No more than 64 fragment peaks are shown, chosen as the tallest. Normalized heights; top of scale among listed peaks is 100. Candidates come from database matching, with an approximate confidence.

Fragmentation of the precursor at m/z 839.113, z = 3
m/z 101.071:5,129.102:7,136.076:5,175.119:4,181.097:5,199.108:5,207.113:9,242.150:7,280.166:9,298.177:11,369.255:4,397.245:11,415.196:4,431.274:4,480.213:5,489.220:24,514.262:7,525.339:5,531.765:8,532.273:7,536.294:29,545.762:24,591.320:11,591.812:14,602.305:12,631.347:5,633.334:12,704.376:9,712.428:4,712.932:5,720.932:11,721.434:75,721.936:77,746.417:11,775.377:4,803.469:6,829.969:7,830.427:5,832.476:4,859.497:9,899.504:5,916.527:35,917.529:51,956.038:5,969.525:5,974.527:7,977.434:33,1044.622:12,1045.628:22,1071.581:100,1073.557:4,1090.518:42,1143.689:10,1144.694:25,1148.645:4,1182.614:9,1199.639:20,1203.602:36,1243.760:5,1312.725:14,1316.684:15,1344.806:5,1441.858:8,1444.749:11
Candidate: QRFDEVSDLIIQPDIISDQKR
Probability correct: 99%
Elemental formula: C109H179N31O37; Calculated mass: 2514.3078 Da; Matched intensity: 48%; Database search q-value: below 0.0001; Protein match: Peptide chain release factor 1 (prfA, F0RI97); Protein positions: 10-30; Organism: Cellulophaga lytica; Neutral mass: 2514.317 Da
Peak labels:
m/z 101.071:5 (a1),129.102:7 (none),136.076:5 (none),175.119:4 (y1),181.097:5 (none),199.108:5 (none),207.113:9 (none),242.150:7 (int. IQ),280.166:9 (none),298.177:11 (none),369.255:4 (none),397.245:11 (none),415.196:4 (none),431.274:4 (y3),480.213:5 (b8-H2O(2+)),489.220:24 (b8(2+)),514.262:7 (none),525.339:5 (none),531.765:8 (none),532.273:7 (none),536.294:29 (y9(2+)),545.762:24 (b9(2+)),591.320:11 (y10-H2O(2+)),591.812:14 (y10-NH3(2+)),602.305:12 (b10(2+)),631.347:5 (none),633.334:12 (y5),704.376:9 (none),712.428:4 (none),712.932:5 (none),720.932:11 (none),721.434:75 (none),721.936:77 (none),746.417:11 (y6),775.377:4 (b6),803.469:6 (none),829.969:7 (none),830.427:5 (none),832.476:4 (none),859.497:9 (y7),899.504:5 (none),916.527:35 (none),917.529:51 (none),956.038:5 (none),969.525:5 (none),974.527:7 (y8),977.434:33 (b8),1044.622:12 (none),1045.628:22 (none),1071.581:100 (y9),1073.557:4 (none),1090.518:42 (b9),1143.689:10 (none),1144.694:25 (none),1148.645:4 (none),1182.614:9 (y10-NH3),1199.639:20 (y10),1203.602:36 (b10),1243.760:5 (none),1312.725:14 (y11),1316.684:15 (b11),1344.806:5 (none),1441.858:8 (none),1444.749:11 (b12)
Another precursor seems to contribute: AYPTVVKPVFEVIGR (2+, m/z 837.99): b5 532.273, b6 631.347, y8 916.527, y9 1044.622, y10 1143.689

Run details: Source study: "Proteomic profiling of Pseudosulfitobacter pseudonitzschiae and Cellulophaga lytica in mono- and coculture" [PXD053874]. Species listed for the study: Cellulophaga lytica and Pseudosulfitobacter pseudonitzschiae. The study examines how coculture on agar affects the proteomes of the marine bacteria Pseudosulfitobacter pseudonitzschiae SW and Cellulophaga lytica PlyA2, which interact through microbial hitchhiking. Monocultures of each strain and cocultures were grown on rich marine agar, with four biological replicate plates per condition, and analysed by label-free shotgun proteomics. Cells harvested from RMAR agar plates, lysed in SDS/DTT buffer by sonication, digested using protein aggregation capture on microparticles; nano-LC (nLC1000) Orbitrap Exploris 480 data-dependent MS/MS, label-free quantification with MaxQuant. Peptides were generated by digestion with trypsin. Recorded with HCD fragmentation (instrument: Orbitrap Exploris 480).